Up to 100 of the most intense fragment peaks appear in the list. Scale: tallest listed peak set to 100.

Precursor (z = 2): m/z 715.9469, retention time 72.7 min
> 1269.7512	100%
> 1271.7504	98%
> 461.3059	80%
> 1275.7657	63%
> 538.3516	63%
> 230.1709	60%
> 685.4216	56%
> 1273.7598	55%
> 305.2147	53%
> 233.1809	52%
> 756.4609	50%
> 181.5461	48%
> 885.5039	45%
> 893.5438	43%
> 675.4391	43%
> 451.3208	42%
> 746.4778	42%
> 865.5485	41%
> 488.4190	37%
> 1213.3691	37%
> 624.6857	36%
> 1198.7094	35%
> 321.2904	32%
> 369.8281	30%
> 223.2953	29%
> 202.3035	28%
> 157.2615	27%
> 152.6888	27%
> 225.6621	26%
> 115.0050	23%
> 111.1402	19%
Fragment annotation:
451.32  y1 +K[TMTpro]
538.35  y2 +S
685.42  y3 +F
756.46  y4 +A
885.50  y5 +E
675.44  b3 +LK[TMTpro]E
746.48  b4 +A
893.54  b5 +F
865.55  a5
305.21  cleaved tag
Possible sequences:
- LK[TMTpro]EAFSK[TMTpro]	probable, 95%
Chemical formula: C54[13C]14H113N11[15N]4O17; Precursor mass error: +0.2 ppm; Share of listed intensity explained: 34%; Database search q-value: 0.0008

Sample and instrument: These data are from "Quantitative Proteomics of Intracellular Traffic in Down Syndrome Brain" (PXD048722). The biological material was derived from Mus musculus. Conditions of this sample: strain: Ts65Dn x B6C3F1 offspring; material: cerebral cortex synaptic fraction; extract: Triton-insoluble synaptic fraction. Protein cleavage by trypsin. The mass spectrometer used for acquisition was Orbitrap Fusion.